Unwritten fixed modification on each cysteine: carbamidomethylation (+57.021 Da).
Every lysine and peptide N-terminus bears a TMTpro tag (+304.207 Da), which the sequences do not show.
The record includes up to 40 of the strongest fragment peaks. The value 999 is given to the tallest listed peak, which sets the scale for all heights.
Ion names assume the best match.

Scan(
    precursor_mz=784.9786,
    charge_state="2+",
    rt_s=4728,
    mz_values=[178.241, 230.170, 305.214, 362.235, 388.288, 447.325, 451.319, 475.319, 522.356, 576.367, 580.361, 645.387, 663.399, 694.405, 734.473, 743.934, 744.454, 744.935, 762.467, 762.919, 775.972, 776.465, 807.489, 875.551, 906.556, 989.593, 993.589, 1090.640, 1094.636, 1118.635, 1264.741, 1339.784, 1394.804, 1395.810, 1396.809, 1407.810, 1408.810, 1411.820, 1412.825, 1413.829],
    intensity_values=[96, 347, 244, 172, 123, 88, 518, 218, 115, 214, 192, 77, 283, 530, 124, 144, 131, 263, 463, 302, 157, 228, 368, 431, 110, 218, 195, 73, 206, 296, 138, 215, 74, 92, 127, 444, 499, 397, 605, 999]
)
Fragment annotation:
m/z 451.319: y1
m/z 580.361: y2
m/z 694.405: y3
m/z 807.489: y4
m/z 906.556: y5
m/z 993.589: y6
m/z 1094.636: y7
m/z 362.235: b1
m/z 475.319: b2
m/z 576.367: b3
m/z 663.399: b4
m/z 762.467: b5
m/z 875.551: b6
m/z 989.593: b7
m/z 1118.635: b8
m/z 645.387: b4-18
m/z 744.454: b5-18
m/z 447.325: a2
m/z 734.473: a5
m/z 1090.640: a8
m/z 775.972: precursor-18^2+
m/z 776.465: precursor-17^2+
m/z 305.214: cleaved tag
Candidates:
#1 GLTSVINQ[Deamidated]K (prob. 99%)
Modified residues: deamidation on Q8 | Formula: C57[13C]14H123N13[15N]4O21 | Theoretical neutral mass: 1567.9431 Da | Explained intensity: 53% | Bonds covered: 8 of 8 | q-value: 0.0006 | Measured neutral mass: 1567.943 Da

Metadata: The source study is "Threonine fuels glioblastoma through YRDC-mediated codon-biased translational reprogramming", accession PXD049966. Species of origin: Homo sapiens. Sample conditions: strain: GSC456; material: glioblastoma stem cells; health: glioblastoma; fraction: 04. The protease used was trypsin. Spectra were recorded on Orbitrap Fusion Lumos using HCD fragmentation.